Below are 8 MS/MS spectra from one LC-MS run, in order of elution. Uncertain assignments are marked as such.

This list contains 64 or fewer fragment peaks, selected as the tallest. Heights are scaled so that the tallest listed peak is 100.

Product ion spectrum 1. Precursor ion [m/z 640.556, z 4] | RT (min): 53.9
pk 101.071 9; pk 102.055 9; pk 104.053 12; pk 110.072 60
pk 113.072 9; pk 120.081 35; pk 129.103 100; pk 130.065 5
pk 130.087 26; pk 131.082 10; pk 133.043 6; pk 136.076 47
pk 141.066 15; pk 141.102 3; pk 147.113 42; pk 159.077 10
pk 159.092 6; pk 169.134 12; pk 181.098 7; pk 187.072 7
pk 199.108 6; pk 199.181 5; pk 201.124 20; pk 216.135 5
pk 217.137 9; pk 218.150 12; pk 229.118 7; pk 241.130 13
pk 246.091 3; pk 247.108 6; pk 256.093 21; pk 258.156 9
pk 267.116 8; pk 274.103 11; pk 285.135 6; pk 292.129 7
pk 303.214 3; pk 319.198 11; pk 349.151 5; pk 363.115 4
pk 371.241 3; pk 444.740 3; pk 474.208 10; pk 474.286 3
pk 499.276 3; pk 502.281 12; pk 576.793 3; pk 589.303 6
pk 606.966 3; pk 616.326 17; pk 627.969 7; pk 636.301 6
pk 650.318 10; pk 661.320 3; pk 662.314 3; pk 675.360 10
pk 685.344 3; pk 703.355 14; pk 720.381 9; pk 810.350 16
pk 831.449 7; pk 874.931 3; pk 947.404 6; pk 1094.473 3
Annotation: 147.113 = y1 +K, 218.150 = y2 +A, 319.198 = y3 +T, 650.318 = y6 +AME, 810.350 = y7 +C(+57.02), 947.404 = y8 +H, 474.208 = y8^2, 1094.473 = y9 +F, 258.156 = b2 +TR, 371.241 = b3 +L, 502.281 = b4 +M, 616.326 = b5 +N, 703.355 = b6 +S, 831.449 = b7 +K, 444.740 = b8^2 +G, 874.931 = b15^2, 129.103 = y1-H2O, 130.087 = y1-NH3, 201.124 = y2-NH3, 241.130 = b2-NH3, 685.344 = b6-H2O, 474.286 = a4, 675.360 = a6, 159.077 = GE-CO internal, 187.072 = GE internal, 216.135 = SK internal, 246.091 = MN internal, 285.135 = FH internal, 292.129 = YQ internal, 349.151 = YQG internal, 363.115 = C(+57.02)AM internal, 101.071 = Imm-Q, 102.055 = Imm-E, 104.053 = Imm-M, 110.072 = Imm-H, 120.081 = Imm-F, 133.043 = Imm-C(cam), 136.076 = Imm-Y
Sequences that fit:
1. TRLMNSKGEYQGVFHC(+57.02)AMETAK with an M+1 precursor | 99%
PTMs: carbamidomethylation on C16; Explained intensity: 76%; Protein: Mitochondrial dicarboxylate carrier (Slc25a10, Q9QZD8); Position in protein: 224-245

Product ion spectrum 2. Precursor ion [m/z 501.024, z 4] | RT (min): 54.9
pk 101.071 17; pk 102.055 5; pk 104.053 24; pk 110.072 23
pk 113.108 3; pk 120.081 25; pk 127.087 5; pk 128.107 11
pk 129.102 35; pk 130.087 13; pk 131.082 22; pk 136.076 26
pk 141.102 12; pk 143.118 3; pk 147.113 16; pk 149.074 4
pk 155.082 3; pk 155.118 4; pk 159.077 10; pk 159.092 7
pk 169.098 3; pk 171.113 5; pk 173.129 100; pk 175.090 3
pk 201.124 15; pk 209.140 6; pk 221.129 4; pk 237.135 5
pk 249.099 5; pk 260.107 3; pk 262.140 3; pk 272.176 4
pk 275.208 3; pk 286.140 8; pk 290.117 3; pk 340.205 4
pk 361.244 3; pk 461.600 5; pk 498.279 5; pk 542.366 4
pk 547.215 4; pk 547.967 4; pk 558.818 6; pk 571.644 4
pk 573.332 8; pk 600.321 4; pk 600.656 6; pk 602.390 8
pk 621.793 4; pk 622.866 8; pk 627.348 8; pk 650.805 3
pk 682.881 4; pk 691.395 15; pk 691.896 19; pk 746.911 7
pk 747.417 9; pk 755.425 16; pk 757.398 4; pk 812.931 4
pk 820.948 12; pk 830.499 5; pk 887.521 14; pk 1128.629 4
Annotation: 147.113 = y1 +K, 573.332 = y9^2, 622.866 = y10^2 +V, 691.395 = y11^2 +H, 755.425 = y12^2 +Q, 820.948 = y13^2 +M, 600.321 = y15^3 +SA, 201.124 = b2 +TV, 129.102 = y1-H2O, 130.087 = y1-NH3, 1128.629 = y9-NH3, 682.881 = y11-NH3^2, 746.911 = y12-NH3^2, 173.129 = a2, 131.082 = SA-CO internal, 159.077 = SA internal, 209.140 = HV-CO internal, 237.135 = HV internal, 260.107 = MQ internal, 290.117 = SAM internal, 101.071 = Imm-Q, 104.053 = Imm-M, 110.072 = Imm-H, 600.656 = y15^3 iso1, 691.896 = y11^2 iso1, 747.417 = y12-NH3^2 iso1
Sequences that fit:
1. TVSAMQHVLQRTIRC(+57.02)AK with an M+2 precursor | 90%
PTMs: carbamidomethylation on C15; Explained intensity: 63%; Protein: Pyridoxal kinase (Pdxk, Q8K183); Position in protein: 259-275

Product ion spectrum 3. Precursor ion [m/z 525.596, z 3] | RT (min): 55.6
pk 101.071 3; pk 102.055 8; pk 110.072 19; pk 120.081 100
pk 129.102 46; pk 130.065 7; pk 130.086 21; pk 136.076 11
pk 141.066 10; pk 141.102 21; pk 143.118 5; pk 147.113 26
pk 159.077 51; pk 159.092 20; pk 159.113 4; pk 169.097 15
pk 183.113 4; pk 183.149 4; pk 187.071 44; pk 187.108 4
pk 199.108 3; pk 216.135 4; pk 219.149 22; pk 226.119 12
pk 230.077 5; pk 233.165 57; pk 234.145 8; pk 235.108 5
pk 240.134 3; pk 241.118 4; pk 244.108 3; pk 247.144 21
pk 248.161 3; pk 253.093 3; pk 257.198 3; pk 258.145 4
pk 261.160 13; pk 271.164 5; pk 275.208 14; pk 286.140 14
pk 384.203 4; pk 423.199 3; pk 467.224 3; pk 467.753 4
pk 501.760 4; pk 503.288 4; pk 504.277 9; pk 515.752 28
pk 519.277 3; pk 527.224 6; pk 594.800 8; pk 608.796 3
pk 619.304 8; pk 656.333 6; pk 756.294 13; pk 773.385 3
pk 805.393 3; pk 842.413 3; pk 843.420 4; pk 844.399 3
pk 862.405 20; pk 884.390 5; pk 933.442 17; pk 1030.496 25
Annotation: none made
Sequences that fit: unidentified

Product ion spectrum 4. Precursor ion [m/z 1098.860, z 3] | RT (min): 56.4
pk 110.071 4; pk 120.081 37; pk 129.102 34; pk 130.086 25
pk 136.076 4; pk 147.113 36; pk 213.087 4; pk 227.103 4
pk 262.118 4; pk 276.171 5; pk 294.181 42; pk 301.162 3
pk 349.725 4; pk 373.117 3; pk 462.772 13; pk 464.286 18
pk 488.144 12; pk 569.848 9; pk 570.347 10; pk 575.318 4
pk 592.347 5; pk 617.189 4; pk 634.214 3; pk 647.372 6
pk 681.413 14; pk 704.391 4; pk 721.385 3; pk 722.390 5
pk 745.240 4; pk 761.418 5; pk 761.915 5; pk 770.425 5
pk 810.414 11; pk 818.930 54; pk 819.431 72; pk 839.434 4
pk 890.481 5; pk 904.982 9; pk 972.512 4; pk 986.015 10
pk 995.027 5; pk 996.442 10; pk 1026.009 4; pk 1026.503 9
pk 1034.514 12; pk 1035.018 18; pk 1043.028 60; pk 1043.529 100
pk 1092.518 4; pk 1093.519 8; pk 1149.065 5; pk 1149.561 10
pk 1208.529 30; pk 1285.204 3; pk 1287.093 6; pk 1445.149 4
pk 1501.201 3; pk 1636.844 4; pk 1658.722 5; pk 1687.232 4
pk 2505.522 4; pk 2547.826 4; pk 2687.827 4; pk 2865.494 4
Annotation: 147.113 = y1 +K, 294.181 = y2 +F, 464.286 = y4 +GL, 592.347 = y5 +Q, 721.385 = y6 +E, 996.442 = y8 +C(+57.02)D, 1208.529 = y10 +PD, 301.162 = b3 +SGR, 570.347 = b5 +RI, 349.725 = b6^2 +K, 462.772 = b8^2 +PE, 647.372 = b12^2, 704.391 = b13^2 +N, 761.418 = b14^2 +N, 1636.844 = b15 +D, 818.930 = b15^2, 1043.028 = b19^2, 1149.065 = b21^2 +PD, 129.102 = y1-H2O, 130.086 = y1-NH3, 276.171 = y2-H2O, 575.318 = y5-NH3, 681.413 = b6-NH3, 810.414 = b15-NH3^2, 1034.514 = b19-NH3^2, 1092.518 = precursor-NH3^3, 213.087 = DP internal, 227.103 = PE internal, 373.117 = PDC(+57.02) internal, 488.144 = DPDC(+57.02) internal, 617.189 = PDC(+57.02)DE internal, 120.081 = Imm-F, 136.076 = Imm-Y, 722.390 = y6 iso1, 761.915 = b14^2 iso1, 819.431 = b15^2 iso1, 1035.018 = b19-NH3^2 iso1, 1043.529 = b19^2 iso1, 1149.561 = b21^2 iso1
Sequences that fit:
1. SGRRIKPEGAIQNNDGLYDPDC(+57.02)DEQGLFK with an M+2 precursor | 90%
2. SGRRIKPEGAIQNN(+0.98)DGLYDPDC(+57.02)DEQGLFK with an M+1 precursor | 5%
A deamidated peptide is hard to tell from a heavier isotope of the unmodified one.
PTMs: carbamidomethylation on C22; Explained intensity: 85%; Protein: Epithelial cell adhesion molecule (Epcam, Q99JW5); Position in protein: 78-106

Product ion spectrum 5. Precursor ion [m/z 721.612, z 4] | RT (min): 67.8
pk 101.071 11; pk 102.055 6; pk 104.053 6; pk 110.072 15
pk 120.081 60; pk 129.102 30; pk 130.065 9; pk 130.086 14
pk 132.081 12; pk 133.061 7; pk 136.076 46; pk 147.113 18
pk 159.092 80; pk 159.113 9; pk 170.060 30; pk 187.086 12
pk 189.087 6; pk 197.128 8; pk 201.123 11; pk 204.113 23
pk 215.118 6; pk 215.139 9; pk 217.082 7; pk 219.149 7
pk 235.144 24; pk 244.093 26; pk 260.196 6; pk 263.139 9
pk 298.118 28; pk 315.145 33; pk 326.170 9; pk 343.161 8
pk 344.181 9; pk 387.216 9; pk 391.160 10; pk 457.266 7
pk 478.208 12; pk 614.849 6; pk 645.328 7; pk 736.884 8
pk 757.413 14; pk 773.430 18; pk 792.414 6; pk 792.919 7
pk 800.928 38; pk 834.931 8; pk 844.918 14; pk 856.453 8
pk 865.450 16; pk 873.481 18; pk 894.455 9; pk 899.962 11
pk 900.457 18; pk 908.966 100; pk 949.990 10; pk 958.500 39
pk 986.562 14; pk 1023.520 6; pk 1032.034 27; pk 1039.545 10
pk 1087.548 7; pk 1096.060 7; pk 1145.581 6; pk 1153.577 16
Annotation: 147.113 = y1 +K, 773.430 = y7, 387.216 = y7^2, 757.413 = y16^2, 800.928 = y17^2 +S, 865.450 = y18^2 +E, 908.966 = y19^2 +S, 958.500 = y20^2 +V, 1032.034 = y21^2 +F, 1096.060 = y22^2 +Q, 1153.577 = y23^2 +D, 315.145 = b2 +WQ, 478.208 = b3 +Y, 129.102 = y1-H2O, 130.086 = y1-NH3, 900.457 = y9-NH3, 792.414 = y17-NH3^2, 856.453 = y18-H2O^2, 899.962 = y19-H2O^2, 949.990 = y20-NH3^2, 1023.520 = y21-NH3^2, 1087.548 = y22-NH3^2, 298.118 = b2-NH3, 189.087 = SE-CO internal, 217.082 = SE internal, 235.144 = YV-CO internal, 244.093 = DQ internal, 263.139 = YV internal, 343.161 = VDQ internal, 391.160 = DQF internal, 101.071 = Imm-Q, 102.055 = Imm-E, 120.081 = Imm-F, 136.076 = Imm-Y, 159.092 = Imm-W, 792.919 = y17-NH3^2 iso1
Sequences that fit:
1. WQYVDQFVSESGGVRGGLGSPGNRTTK with an M+1 precursor | 90%
PTMs: none; Explained intensity: 73%; Protein: Harmonin (Ush1c, Q9ES64); Position in protein: 182-208

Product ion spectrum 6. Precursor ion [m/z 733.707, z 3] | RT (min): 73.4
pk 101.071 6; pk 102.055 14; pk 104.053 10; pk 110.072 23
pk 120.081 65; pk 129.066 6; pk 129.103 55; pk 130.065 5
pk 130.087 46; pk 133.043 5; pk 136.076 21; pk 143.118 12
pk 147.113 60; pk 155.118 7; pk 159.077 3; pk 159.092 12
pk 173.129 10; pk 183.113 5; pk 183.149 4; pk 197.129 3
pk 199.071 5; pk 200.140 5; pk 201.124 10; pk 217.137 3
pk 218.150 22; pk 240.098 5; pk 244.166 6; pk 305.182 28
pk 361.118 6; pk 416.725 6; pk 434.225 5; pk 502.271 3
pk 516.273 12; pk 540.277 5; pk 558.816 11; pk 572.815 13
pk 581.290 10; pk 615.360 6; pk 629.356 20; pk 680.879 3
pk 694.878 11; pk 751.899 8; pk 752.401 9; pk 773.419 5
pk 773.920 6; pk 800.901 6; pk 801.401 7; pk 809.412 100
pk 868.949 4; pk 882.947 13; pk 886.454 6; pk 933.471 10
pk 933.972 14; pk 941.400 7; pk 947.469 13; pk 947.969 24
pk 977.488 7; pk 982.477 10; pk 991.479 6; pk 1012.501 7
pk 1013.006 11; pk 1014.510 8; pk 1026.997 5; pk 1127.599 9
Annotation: 147.113 = y1 +K, 218.150 = y2 +A, 305.182 = y3 +S, 434.225 = y4 +E, 581.290 = y5 +F, 941.400 = y8 +MND, 1014.510 = y17^2, 416.725 = b7^2, 516.273 = b9^2 +AQ, 572.815 = b10^2 +L, 629.356 = b11^2 +L, 694.878 = b12^2 +M, 751.899 = b13^2 +N, 809.412 = b14^2 +D, 882.947 = b15^2 +F, 947.469 = b16^2 +E, 129.103 = y1-H2O, 130.087 = y1-NH3, 200.140 = y2-H2O, 201.124 = y2-NH3, 886.454 = b8-NH3, 1127.599 = b10-NH3, 800.901 = b14-NH3^2, 982.477 = b17-NH3^2, 143.118 = a2, 159.077 = SA internal, 361.118 = MND internal, 101.071 = Imm-Q, 102.055 = Imm-E, 104.053 = Imm-M, 120.081 = Imm-F, 136.076 = Imm-Y, 752.401 = b13^2 iso1, 801.401 = b14-NH3^2 iso1, 947.969 = b16^2 iso1
Sequences that fit:
1. GLYRRGEAQLLMNDFESAK with an M+1 precursor | 99%
PTMs: none; Explained intensity: 77%; Protein: Peptidyl-prolyl cis-trans isomerase FKBP5 (Fkbp5, Q64378); Position in protein: 353-371

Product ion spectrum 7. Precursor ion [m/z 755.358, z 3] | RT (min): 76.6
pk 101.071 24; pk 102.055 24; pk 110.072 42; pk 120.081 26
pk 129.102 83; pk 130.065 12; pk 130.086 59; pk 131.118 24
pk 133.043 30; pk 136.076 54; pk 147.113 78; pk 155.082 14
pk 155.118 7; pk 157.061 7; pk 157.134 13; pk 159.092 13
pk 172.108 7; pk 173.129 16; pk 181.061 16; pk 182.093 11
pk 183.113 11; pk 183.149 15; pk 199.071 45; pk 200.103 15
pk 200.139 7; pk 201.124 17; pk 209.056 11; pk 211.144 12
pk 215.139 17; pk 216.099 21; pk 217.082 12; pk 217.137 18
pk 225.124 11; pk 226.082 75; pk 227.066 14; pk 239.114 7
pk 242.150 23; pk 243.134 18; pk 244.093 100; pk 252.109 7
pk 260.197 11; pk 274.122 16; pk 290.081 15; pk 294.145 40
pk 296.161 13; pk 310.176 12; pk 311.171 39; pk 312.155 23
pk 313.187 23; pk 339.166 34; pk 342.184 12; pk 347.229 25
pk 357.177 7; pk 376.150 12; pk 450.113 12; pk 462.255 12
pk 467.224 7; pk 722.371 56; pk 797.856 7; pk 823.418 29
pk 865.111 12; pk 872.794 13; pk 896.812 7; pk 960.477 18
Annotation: 147.113 = y1 +K, 260.197 = y2 +L, 347.229 = y3 +S, 462.255 = y4 +D, 722.371 = y6 +PY, 823.418 = y7 +T, 960.477 = y8 +H, 244.093 = b2 +EN, 357.177 = b3 +I, 129.102 = y1-H2O, 130.086 = y1-NH3, 226.082 = b2-H2O, 227.066 = b2-NH3, 339.166 = b3-H2O, 467.224 = b4-H2O, 102.055 = a1, 216.099 = a2, 172.108 = QA-CO internal, 173.129 = SL-CO internal, 183.113 = SL-H2O internal, 200.103 = QA internal, 201.124 = SL internal, 239.114 = HT internal, 242.150 = IQ internal, 274.122 = LC(+57.02) internal, 290.081 = C(+57.02)E internal, 313.187 = IQA internal, 376.150 = PYD internal, 450.113 = C(+57.02)EC(+57.02) internal, 101.071 = Imm-Q, 110.072 = Imm-H, 133.043 = Imm-C(cam), 136.076 = Imm-Y
Sequences that fit:
1. ENIQALC(+57.02)EC(+57.02)ALHTPYDSLK with an M+2 precursor | 99%
PTMs: carbamidomethylation on C7 and carbamidomethylation on C9; Explained intensity: 66%; Protein: Integrator complex subunit 7 (Ints7, Q7TQK1); Position in protein: 290-308

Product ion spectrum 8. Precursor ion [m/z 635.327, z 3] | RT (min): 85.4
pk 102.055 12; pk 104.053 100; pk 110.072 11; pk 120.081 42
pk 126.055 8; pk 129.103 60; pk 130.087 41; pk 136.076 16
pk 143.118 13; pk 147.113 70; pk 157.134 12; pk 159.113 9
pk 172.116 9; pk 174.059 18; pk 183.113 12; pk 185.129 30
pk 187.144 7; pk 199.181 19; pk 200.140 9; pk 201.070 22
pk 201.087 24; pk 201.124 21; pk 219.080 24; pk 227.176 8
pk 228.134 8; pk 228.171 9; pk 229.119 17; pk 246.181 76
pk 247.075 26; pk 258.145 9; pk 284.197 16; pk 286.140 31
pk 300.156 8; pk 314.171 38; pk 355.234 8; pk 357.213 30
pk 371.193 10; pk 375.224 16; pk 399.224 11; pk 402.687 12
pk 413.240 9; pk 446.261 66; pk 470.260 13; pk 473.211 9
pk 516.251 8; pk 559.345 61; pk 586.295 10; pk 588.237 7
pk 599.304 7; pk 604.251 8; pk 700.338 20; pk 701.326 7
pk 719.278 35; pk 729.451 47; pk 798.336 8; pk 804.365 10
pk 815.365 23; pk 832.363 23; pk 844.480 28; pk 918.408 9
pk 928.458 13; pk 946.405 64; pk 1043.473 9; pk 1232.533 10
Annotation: 147.113 = y1 +K, 246.181 = y2 +V, 375.224 = y3 +E, 446.261 = y4 +A, 559.345 = y5 +I, 729.451 = y7 +GI, 844.480 = y8 +D, 247.075 = b2 +MD, 604.251 = b5 +NSR, 719.278 = b6 +D, 832.363 = b7 +L, 946.405 = b8 +N, 129.103 = y1-H2O, 130.087 = y1-NH3, 228.171 = y2-H2O, 357.213 = y3-H2O, 219.080 = a2, 804.365 = a7, 918.408 = a8, 157.134 = IA-CO internal, 185.129 = IA internal, 199.181 = II-CO internal, 200.140 = LN-CO internal, 201.087 = AE internal, 201.124 = DL-CO internal, 227.176 = II internal, 228.134 = LN internal, 229.119 = DL internal, 284.197 = GII internal, 286.140 = LDG internal, 300.156 = AEV internal, 314.171 = IAE internal, 355.234 = GIIA internal, 399.224 = LDGI internal, 413.240 = IAEV internal, 473.211 = DNSR internal, 102.055 = Imm-E, 104.053 = Imm-M
Sequences that fit:
1. MDNSRDLNLDGIIAEVK with an M+1 precursor | 99%
PTMs: none; Explained intensity: 77%; Protein: Keratin, type II cuticular Hb4 (Krt84, Q99M73); Position in protein: 330-346

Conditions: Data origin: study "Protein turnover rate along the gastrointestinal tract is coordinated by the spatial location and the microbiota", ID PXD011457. Species of origin: Mus musculus. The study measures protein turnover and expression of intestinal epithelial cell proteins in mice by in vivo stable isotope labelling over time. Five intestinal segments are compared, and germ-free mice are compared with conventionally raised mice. The sample: fraction: SAX fraction pH 3. Proteolysis was carried out with trypsin. For these spectra the fragmentation method was HCD.